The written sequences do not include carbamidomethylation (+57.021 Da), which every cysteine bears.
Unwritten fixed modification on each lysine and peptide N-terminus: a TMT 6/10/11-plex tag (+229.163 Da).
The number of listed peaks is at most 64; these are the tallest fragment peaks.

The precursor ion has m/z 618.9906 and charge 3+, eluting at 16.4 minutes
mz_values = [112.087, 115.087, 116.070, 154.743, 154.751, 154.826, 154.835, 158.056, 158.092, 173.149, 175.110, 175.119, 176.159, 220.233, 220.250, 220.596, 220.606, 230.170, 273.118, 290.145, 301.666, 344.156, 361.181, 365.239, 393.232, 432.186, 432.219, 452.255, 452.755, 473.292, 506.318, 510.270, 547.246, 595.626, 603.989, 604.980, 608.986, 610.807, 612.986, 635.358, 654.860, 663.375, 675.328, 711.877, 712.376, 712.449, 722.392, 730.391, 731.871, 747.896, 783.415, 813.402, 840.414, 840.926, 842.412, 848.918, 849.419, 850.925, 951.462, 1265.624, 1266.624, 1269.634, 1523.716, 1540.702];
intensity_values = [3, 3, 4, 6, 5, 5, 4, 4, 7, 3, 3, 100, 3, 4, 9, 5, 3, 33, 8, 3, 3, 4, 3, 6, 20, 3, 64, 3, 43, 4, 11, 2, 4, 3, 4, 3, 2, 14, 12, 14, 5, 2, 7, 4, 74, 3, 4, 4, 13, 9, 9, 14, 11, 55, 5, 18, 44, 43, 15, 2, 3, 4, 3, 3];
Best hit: YIESNDKDAADR [0.99]
Mods: only the fixed ones
Error: -1.4 ppm
Share of listed intensity explained: 69%
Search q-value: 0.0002
Neutral mass: 1853.950 Da
Stretches of unproven order: none
Ion assignments:
112.087 imm R-NH3
158.092 y1-NH3
175.119 y1
230.170 cleaved tag
273.118 y2-NH3
290.145 y2
344.156 y3-NH3
361.181 y3
365.239 a1
393.232 b1
432.219 y4
452.755 y6++
473.292 internal DK
506.318 b2
510.270 y7++
547.246 y5
610.807 y9++
612.986 precursor-H2O+++
635.358 b3
654.860 b7++
675.328 y10++
712.376 b8++
722.392 b4
731.871 y11++
747.896 b9++
783.415 b10++
840.926 b11++
951.462 b6

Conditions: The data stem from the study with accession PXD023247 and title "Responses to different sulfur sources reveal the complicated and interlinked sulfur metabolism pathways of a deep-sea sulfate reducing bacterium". Sample: Oceanidesulfovibrio marinus. Peptides were produced with trypsin as the protease. The instrument in this experiment was Q Exactive Plus; ions were fragmented by HCD.